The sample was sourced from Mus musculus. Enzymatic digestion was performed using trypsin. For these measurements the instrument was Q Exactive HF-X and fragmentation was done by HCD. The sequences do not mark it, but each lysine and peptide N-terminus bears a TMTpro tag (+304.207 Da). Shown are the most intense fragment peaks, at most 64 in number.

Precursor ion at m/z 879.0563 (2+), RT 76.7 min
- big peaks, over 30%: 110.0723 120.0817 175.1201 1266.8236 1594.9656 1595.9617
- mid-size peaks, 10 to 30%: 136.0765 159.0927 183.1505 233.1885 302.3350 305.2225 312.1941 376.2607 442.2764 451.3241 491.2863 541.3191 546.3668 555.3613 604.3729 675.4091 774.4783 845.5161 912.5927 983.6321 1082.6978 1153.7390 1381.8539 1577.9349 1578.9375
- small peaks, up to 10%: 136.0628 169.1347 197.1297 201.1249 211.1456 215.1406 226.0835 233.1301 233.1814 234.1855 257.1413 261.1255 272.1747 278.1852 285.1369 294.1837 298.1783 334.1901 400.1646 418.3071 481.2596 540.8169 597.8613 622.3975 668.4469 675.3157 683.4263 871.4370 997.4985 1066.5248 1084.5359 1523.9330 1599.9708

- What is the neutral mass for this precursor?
  A neutral mass of 1756.098 Da follows from (m/z − 1.00728) × 2.

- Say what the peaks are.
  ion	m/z
y1	175.12
internal PLT-18	294.18
internal PLT	312.19
b1	376.26
b2	491.29
b3	604.37
b4	675.41
b5	774.48
b6	845.52
y8	912.59
y9	983.63
y10	1082.70
y11	1153.74
y12	1266.82
y13	1381.85

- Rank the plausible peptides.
  1. ADIAVAPLTITLVR (99%)

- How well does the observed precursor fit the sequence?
  The computed m/z is 879.0464; the error is therefore +11.2 ppm.

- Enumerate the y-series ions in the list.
  y1, y8, y9, y10, y11, y12 and y13.